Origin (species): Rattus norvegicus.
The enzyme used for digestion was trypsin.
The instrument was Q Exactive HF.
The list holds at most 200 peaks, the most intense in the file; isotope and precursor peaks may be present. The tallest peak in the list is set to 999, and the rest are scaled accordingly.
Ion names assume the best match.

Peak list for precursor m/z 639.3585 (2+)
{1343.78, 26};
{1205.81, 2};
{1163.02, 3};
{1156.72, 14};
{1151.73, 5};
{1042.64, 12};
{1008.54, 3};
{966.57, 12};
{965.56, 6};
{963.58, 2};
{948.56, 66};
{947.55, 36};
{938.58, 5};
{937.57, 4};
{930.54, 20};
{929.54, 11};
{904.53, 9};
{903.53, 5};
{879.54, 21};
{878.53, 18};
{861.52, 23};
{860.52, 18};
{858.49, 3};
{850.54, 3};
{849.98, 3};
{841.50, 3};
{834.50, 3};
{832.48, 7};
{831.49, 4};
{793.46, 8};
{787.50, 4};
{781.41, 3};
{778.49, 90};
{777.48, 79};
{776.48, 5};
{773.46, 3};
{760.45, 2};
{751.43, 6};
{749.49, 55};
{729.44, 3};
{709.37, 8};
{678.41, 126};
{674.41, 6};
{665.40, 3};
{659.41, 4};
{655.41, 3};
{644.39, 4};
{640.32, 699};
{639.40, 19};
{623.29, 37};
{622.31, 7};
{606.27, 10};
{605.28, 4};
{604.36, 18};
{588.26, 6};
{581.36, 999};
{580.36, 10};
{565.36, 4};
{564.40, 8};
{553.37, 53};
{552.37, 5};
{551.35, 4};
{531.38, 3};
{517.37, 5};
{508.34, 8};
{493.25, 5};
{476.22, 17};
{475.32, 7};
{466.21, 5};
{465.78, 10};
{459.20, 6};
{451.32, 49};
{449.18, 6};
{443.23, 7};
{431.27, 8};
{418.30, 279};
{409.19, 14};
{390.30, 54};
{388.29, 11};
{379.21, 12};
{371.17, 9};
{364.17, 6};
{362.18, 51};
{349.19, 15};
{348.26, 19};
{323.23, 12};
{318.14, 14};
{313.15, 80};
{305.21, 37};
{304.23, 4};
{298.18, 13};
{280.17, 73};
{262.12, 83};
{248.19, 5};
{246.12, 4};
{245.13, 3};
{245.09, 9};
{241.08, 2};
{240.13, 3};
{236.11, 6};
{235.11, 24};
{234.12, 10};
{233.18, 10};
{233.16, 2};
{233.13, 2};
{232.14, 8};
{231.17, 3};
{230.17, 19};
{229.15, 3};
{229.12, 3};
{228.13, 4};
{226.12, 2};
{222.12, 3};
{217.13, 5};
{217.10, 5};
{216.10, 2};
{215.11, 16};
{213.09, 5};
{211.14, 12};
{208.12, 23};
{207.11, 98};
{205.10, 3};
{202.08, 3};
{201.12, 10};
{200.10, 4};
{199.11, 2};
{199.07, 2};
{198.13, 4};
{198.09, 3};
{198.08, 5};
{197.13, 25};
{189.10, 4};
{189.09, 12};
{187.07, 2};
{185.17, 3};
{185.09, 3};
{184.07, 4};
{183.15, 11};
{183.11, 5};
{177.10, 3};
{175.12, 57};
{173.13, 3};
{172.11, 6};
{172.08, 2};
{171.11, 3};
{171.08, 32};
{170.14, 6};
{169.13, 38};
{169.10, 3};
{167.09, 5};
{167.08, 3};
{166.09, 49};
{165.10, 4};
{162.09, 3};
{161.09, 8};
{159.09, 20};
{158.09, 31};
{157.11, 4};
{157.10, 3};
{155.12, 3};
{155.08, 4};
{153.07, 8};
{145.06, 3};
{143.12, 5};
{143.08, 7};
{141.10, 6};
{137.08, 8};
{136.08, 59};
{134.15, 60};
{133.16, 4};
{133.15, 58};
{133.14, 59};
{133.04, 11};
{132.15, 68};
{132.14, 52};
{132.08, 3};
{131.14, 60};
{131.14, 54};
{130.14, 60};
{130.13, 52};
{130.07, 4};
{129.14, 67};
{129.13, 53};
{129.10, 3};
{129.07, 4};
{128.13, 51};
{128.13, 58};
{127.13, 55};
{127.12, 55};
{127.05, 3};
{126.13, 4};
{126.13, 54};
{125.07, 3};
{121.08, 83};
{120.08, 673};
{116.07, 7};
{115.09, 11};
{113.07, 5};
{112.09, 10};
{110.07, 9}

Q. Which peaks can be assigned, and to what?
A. y1 +F 166.09; y2 +F 313.15; b1 +[TMTpro]-L 418.30; b2 +Y 581.36; b3 +P 678.41; b4 +V 777.48; b5 +T 878.53; b6 +S 965.56; b5-H2O 860.52; b6-H2O 947.55; a1 390.30; a2 553.37; a4 749.49; a5 850.54; a6 937.57; TS-CO internal 161.09; PV-CO internal 169.13; TS-H2O internal 171.08; VT-CO internal 173.13; VT-H2O internal 183.11; TS internal 189.09; PV internal 197.13; VT internal 201.12; SF-CO internal 207.11; SF-H2O internal 217.10; SF internal 235.11; PVT-H2O internal 280.17; PVT internal 298.18; imm F 120.08; imm Y 136.08; intact tag 305.21; tag reporter 126.13; tag reporter 126.13; tag reporter 127.12; tag reporter 127.13; tag reporter 128.13; tag reporter 128.13; tag reporter 129.13; tag reporter 129.14; tag reporter 130.13; tag reporter 130.14; tag reporter 131.14; tag reporter 131.14; tag reporter 132.14; tag reporter 132.15; tag reporter 133.14; tag reporter 133.15; tag reporter 133.16; tag reporter 134.15; imm F iso1 121.08; imm Y iso1 137.08; y1 iso1 167.09; PV-CO internal iso1 170.14; TS-H2O internal iso1 172.08; PV internal iso1 198.13; SF-CO internal iso1 208.12; SF internal iso1 236.11

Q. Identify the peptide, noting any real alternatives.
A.
* [TMTpro]-LYPVTSFF (prob. 99%)

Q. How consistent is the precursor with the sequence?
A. Error -0.3 ppm vs. calculated m/z 639.3587.

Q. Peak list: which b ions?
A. b1, b2, b3, b4, b5 and b6.

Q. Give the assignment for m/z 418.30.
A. The peak at m/z 418.30 belongs to b1, i.e. the first residue (L), charge 1+.